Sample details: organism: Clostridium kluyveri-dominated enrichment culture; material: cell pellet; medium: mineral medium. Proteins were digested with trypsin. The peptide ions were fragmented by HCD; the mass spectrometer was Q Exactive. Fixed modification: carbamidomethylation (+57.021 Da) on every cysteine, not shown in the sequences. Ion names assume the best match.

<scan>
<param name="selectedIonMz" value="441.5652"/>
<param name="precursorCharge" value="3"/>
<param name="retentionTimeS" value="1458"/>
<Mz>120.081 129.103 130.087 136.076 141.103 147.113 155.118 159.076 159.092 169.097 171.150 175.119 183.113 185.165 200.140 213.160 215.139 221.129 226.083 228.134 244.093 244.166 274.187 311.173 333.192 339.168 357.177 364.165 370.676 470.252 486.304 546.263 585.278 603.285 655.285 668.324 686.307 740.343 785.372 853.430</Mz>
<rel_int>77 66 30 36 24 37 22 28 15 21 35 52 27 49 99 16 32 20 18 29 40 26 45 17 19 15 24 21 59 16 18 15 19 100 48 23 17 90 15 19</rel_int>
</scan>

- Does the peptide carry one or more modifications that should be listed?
  None to report.

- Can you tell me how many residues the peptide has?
  Peptide length = 12 residues.

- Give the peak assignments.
  y1 +R (175.119) | y5 (546.263) | y6 +G (603.285) | y7 +H (740.343) | y7^2+ (370.676) | y8 +I (853.430) | b3 +IEN (357.177) | y6-H2O (585.278) | b3-H2O (339.168) | a2 (215.139)

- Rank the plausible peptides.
  1. IENLIHGGGQER	99%

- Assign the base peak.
  At m/z 603.285: y6, corresponding to the last 6 residues (GGGQER), charge 1+.

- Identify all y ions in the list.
  y1, y5, y6, y7 and y8.